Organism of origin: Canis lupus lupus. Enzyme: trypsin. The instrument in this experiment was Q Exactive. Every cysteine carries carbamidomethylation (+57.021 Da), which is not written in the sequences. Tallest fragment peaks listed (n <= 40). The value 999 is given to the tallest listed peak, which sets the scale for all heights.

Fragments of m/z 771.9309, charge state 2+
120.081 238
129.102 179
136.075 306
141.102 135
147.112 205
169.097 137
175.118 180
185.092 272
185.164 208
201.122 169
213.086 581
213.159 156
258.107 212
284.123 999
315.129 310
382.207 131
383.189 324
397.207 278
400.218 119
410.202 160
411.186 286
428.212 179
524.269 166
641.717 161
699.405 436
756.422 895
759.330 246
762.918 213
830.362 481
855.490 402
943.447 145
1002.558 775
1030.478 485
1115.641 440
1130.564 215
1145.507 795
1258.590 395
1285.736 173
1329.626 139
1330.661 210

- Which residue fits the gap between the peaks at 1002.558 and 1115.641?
  The separation is 113.083, consistent with leucine or isoleucine (L/I) at residue mass 113.084.

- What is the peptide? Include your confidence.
  QEGIIFVGPPSSAIK, firm, 99%

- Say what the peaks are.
  y8 = 756.422 | y10 = 1002.558 | y11 = 1115.641 | y7 = 699.405 | y9 = 855.490 | b3 = 315.129 | b4-NH3 = 411.186 | internal-PS = 185.092 | imm F = 120.081 | prec-H2O^2 = 762.918 | b2 = 258.107 | y1 = 147.112 | y1-H2O = 129.102 | b4 = 428.212 | y13 = 1285.736 | b5-NH3 = 524.269 | b4-H2O = 410.202 | a4 = 400.218
Probably mixed in: DPALDSLAYEYER (2+, m/z 771.36): y1 = 175.118 | b2 = 213.086 | b3 = 284.123 | b4 = 397.207 | y5 = 759.330 | y6 = 830.362 | y7 = 943.447 | y8 = 1030.478 | y9 = 1145.507 | y10 = 1258.590 | y11 = 1329.626